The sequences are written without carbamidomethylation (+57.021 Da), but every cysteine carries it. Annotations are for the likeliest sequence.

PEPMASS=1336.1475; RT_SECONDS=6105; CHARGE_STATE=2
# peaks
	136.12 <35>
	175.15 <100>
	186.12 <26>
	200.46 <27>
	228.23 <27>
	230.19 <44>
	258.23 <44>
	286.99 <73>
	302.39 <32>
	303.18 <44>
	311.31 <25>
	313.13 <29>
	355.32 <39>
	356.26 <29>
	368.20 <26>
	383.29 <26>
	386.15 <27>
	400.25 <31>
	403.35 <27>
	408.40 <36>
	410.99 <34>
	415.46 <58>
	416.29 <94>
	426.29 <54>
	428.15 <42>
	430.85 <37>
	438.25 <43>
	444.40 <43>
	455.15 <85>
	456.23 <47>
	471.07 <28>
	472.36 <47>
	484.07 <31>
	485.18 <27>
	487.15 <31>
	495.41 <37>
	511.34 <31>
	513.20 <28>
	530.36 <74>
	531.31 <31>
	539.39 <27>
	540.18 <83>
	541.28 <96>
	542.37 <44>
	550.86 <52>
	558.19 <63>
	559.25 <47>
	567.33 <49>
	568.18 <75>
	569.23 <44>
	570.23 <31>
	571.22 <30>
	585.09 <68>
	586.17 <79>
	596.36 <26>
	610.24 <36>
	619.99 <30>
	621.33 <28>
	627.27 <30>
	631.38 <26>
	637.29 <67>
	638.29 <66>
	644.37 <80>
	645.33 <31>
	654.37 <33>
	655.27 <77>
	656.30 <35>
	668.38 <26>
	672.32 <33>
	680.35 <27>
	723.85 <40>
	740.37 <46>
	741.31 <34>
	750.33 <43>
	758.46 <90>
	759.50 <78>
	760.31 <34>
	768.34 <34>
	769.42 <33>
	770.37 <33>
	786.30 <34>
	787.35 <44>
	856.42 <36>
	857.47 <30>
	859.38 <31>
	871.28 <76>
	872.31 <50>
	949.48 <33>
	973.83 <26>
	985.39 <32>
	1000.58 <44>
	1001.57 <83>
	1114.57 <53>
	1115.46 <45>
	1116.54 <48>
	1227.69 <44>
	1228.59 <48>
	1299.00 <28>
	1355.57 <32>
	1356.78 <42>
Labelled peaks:
175.15 → y1 +R
303.18 → y2 +Q
416.29 → y3 +L
530.36 → y4 +N
644.37 → y5 +N
758.46 → y6 +N
1000.58 → y8 +EI
1228.59 → y10 +LS[+27.9949]
1356.78 → y12 +GA
186.12 → b2 +NA
672.32 → b7
856.42 → b9 +IA
627.27 → y5-NH3
740.37 → y6-H2O
455.15 → b5-NH3
655.27 → b7-NH3
768.34 → b8-NH3
531.31 → y4 isotope
645.33 → y5 isotope
656.30 → b7-NH3 isotope
Suggested sequence: NANDGISIAQTTEGALS[+27.9949]EINNNLQR (confidence 90%)
Mods: formylation on S17 | Theoretical neutral mass: 2670.2845 Da | Intensity explained: 24% | Bonds covered: 12 of 24 | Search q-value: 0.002 | Observed mass: 2670.280 Da | Order not fixed by the main ion series: N1-A2, N3-S7, I8-A9, Q10-E13, G14-A15, L16-S17, E18-I19

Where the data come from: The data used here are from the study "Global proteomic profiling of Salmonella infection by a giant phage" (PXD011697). The sample: organism: Salmonella enterica serovar Typhimurium; material: cells; medium: M9CA medium with glucose. The protease here was trypsin. Which instrument? Orbitrap Fusion Lumos. MS2 resolution: low (0.5 m/z tolerance).